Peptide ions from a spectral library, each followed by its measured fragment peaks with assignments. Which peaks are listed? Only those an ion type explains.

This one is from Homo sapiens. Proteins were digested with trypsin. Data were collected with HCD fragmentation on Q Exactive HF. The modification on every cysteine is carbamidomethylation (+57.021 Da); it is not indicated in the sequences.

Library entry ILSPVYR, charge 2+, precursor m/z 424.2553
136.0756	32	Y immonium
157.0972	7	int. SP-CO
169.1335	6	int. PV-CO
173.1281	13	int. LS-CO
175.1188	32	y1
185.0925	9	int. SP
197.1282	18	int. PV
199.1804	69	a2
201.1228	9	int. LS
227.1753	25	b2
267.6554	18	y4++
321.1557	7	y2-NH3
338.1822	7	y2
437.2495	10	y3
534.3035	36	y4
621.3353	100	y5
734.4201	28	y6
Certainty: 99%